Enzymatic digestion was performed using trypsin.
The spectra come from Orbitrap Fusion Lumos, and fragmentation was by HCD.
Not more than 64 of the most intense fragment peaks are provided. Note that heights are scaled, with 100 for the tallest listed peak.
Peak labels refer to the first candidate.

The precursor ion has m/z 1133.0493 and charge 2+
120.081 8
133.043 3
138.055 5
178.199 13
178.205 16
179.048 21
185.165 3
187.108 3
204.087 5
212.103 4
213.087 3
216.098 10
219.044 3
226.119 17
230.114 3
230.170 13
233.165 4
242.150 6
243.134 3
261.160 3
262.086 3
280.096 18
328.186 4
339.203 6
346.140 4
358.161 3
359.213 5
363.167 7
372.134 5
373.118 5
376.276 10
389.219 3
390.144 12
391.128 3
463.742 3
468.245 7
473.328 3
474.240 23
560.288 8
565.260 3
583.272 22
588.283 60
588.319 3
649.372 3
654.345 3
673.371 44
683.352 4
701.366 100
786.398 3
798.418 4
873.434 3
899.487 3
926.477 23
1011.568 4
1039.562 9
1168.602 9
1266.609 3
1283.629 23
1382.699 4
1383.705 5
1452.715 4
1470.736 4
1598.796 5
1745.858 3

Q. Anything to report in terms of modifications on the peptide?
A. Yes, it is modified: a TMT 6/10/11-plex tag on the N-terminus and carbamidomethylation on C17.

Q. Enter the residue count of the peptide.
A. 17 amino acid residues.

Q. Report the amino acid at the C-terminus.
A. C, that is, cysteine.

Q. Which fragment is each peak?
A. [(701.366, "b4"), (588.283, "b3"), (673.371, "a4"), (926.477, "b6"), (1283.629, "b9"), (474.240, "b2"), (583.272, "internal-PQLED"), (179.048, "y1"), (280.096, "y2"), (226.119, "internal-PQ"), (230.170, "whole tag"), (390.144, "y3-H2O"), (216.098, "internal-SQ"), (1168.602, "b8"), (1039.562, "b7"), (120.081, "immonium F"), (560.288, "a3"), (468.245, "internal-PQLE"), (363.167, "internal-SQF"), (242.150, "internal-QL"), (339.203, "internal-IPQ"), (1383.705, "b10 13C"), (359.213, "b1"), (233.165, "internal-FL-CO"), (798.418, "b5"), (1452.715, "b11-NH3"), (212.103, "internal-QT-H2O"), (683.352, "b4-H2O"), (1382.699, "b10"), (1011.568, "a7"), (389.219, "internal-QFL"), (261.160, "internal-FL"), (187.108, "internal-VS"), (391.128, "y3-NH3"), (1266.609, "b9-NH3"), (358.161, "internal-LED"), (243.134, "internal-LE"), (230.114, "internal-QT"), (262.086, "y2-H2O"), (133.043, "immonium C(cam)")]

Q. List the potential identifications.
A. [TMT6plex]-EDNIPQLEDVSQFLQTC[Carbamidomethyl], 99%

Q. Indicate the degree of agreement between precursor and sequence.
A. Theoretical m/z = 1133.0490, thus error = +0.3 ppm.